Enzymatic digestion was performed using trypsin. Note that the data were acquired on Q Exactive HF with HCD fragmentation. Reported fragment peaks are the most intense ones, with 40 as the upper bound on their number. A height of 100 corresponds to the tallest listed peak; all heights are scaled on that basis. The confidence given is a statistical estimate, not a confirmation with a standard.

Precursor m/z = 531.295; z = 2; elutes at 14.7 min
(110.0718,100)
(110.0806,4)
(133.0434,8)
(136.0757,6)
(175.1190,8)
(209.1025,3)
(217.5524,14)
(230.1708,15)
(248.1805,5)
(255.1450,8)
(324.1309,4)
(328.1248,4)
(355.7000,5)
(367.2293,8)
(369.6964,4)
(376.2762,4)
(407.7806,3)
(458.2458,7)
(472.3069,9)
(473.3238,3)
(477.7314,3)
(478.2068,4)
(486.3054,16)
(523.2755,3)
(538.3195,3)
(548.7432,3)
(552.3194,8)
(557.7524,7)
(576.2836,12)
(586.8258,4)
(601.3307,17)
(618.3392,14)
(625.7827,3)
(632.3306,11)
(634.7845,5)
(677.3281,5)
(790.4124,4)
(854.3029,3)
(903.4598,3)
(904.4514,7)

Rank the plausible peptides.
  (tmt)-SSGDTLPR - 0.99

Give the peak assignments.
175.1190 y1 | 230.1708 cleaved tag | 255.1450 y2-17 | 486.3054 y4 | 576.2836 b4 | 601.3307 y5 | 677.3281 b5 | 790.4124 b6

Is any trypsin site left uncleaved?
No site was missed.

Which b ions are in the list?
b4, b5 and b6.

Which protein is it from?
SEC14 domain and spectrin repeat-containing protein 1 (Sestd1, B5DFL9), residues 575 to 582.